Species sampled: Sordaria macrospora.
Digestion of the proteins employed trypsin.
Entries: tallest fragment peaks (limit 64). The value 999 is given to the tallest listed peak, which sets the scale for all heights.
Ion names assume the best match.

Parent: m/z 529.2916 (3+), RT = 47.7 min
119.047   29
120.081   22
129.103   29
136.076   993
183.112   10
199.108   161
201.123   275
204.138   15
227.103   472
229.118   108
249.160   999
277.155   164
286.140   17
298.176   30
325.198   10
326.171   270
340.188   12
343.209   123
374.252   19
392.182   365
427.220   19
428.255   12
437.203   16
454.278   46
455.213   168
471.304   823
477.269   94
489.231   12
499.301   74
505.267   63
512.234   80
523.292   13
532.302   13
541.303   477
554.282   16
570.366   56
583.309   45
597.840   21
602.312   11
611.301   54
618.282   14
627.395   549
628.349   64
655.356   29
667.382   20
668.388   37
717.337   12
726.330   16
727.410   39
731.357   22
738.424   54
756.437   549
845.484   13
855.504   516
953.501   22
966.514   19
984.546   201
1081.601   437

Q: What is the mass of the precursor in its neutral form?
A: 1584.853 Da, from (m/z − 1.00728) × 3.

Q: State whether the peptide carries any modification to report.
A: No reportable modification.

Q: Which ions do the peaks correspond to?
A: y3 +ARK at 374.252, y4 +P at 471.304, y5 +V at 570.366, y6 +G at 627.395, y7 +E at 756.437, y8 +V at 855.504, y8²⁺ at 428.255, y9 +E at 984.546, y10 +P at 1081.601, y10²⁺ at 541.303, y11²⁺ +I at 597.840, y12²⁺ +D at 655.356, b2 +YI at 277.155, b3 +D at 392.182, b4 +I at 505.267, b5 +P at 602.312, b6 +E at 731.357, y1-H2O at 129.103, y4-NH3 at 454.278, y7-H2O at 738.424, y10-H2O²⁺ at 532.302, a2 at 249.160, a4 at 477.269, parent-H2O³⁺ at 523.292, int. PE-CO at 199.108, int. ID-CO at 201.123, int. PE at 227.103, int. ID at 229.118, int. VEG at 286.140, int. PAR at 325.198, int. DIP at 326.171, int. IPE at 340.188, int. DIPE at 455.213, int. PEVEG at 512.234, int. PEVEGV at 611.301, imm. Y at 136.076

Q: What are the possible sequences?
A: YIDIPEVEGVPARK [99%]

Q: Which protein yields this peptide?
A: Aldose 1-epimerase (SMACR_06055, A0A8S8ZMC0), residues 294 to 307.

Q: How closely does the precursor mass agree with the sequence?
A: That is an error of +1.1 ppm, since the calculated m/z is 529.2910.